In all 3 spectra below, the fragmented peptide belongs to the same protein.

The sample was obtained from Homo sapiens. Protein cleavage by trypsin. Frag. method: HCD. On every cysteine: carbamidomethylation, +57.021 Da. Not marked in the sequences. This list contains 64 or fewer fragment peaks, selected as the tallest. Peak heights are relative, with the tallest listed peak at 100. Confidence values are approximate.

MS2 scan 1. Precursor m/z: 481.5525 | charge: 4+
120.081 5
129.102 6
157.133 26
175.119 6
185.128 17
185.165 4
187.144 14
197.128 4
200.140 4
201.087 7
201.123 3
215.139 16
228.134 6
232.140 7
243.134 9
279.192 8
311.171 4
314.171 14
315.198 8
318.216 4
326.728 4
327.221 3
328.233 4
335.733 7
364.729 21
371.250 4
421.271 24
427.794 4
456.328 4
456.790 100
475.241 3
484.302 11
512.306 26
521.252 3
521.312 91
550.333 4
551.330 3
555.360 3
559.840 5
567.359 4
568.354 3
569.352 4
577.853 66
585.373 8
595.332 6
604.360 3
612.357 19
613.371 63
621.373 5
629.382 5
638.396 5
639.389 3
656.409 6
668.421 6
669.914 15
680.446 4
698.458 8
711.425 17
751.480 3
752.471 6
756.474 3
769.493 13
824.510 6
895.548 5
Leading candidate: KKNLTLALEALVQLRGR - 0.99
What each peak is: 129.102 = b2++; 157.133 = LA-CO internal; 175.119 = y1; 185.128 = LA internal; 187.144 = LT-CO internal; 197.128 = LT-H2O internal; 200.140 = NL-CO internal; 201.087 = EA internal; 215.139 = LT internal; 228.134 = NL internal; 232.140 = y2; 243.134 = LE internal; 314.171 = ALE internal; 315.198 = y5++; 364.729 = y6++; 421.271 = y7++; 456.790 = y8++; 484.302 = y4-NH3; 512.306 = y9-H2O++; 521.312 = y9++; 567.359 = b5-H2O; 577.853 = y10++; 585.373 = b5; 612.357 = y5-NH3; 613.371 = y11++; 629.382 = y5; 639.389 = b12-NH3++; 669.914 = y12++; 680.446 = b6-H2O; 698.458 = b6; 711.425 = y6-NH3; 751.480 = b7-H2O; 752.471 = b7-NH3; 769.493 = b7; 824.510 = y7-NH3; 895.548 = y8-NH3

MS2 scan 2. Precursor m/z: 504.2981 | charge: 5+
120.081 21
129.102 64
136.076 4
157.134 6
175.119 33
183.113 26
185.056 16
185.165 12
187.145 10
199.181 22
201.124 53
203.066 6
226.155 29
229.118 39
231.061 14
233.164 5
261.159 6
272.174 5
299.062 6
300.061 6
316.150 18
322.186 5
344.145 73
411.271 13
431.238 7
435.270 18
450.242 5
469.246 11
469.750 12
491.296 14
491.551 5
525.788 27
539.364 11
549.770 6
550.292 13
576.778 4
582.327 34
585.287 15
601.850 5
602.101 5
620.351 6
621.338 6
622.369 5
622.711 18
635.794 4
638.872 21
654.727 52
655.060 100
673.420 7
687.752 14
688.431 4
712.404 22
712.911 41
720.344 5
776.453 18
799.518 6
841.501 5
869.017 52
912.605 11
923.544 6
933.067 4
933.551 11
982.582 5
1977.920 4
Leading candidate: LDDLVPKGKKFLLLSINRYER - 0.99
What each peak is: 120.081 = imm F; 136.076 = imm Y; 175.119 = y1; 201.124 = a2; 203.066 = DD-CO internal; 226.155 = PK internal; 229.118 = b2; 231.061 = DD internal; 233.164 = FL-CO internal; 261.159 = FL internal; 316.150 = a3; 344.145 = b3; 411.271 = PKGK internal; 469.246 = y7++; 469.750 = y7++ M+1; 525.788 = y8++; 539.364 = PKGKK internal; 582.327 = y9++; 622.369 = y15+++; 638.872 = y10++; 654.727 = y16+++; 655.060 = y16+++ M+1; 687.752 = y17+++; 712.404 = y11++; 720.344 = y5-NH3; 776.453 = y12++; 869.017 = y14++; 933.067 = y15++

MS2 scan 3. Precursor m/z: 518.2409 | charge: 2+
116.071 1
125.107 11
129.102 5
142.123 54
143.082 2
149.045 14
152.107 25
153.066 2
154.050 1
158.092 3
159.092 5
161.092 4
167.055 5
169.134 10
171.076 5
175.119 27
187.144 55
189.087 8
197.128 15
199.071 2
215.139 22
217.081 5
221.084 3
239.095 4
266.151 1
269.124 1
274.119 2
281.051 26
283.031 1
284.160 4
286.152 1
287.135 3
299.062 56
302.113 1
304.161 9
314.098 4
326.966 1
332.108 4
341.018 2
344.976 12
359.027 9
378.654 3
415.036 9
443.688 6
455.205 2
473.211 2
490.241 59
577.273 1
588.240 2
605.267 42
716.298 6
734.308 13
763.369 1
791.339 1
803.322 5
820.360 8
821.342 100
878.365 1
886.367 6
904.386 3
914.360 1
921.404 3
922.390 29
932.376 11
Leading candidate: LTSQ(deam)DWER - 0.99
What each peak is: 158.092 = y1-NH3; 159.092 = imm W; 161.092 = TS-CO internal; 171.076 = TS-H2O internal; 175.119 = y1; 187.144 = a2; 189.087 = TS internal; 197.128 = b2-H2O; 199.071 = SQ(deam)-H2O internal; 215.139 = b2; 217.081 = SQ(deam) internal; 274.119 = DW-CO internal; 284.160 = b3-H2O; 286.152 = y2-H2O; 287.135 = y2-NH3; 302.113 = DW internal; 304.161 = y2; 314.098 = SQ(deam)D-H2O internal; 332.108 = SQ(deam)D internal; 473.211 = y3-NH3; 490.241 = y3; 588.240 = y4-NH3; 605.267 = y4; 716.298 = y5-H2O; 734.308 = y5; 821.342 = y6; 904.386 = y7-H2O; 922.390 = y7

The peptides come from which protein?
Alpha-1,3/1,6-mannosyltransferase ALG2 (ALG2, Q9H553).

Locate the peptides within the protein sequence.
LDDLVPKGKKFLLLSINRYER (216-236), KKNLTLALEALVQLRGR (237-253), LTSQDWER (254-261).

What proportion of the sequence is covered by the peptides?
The peptides include 46 of the 416 residues of the protein (11%).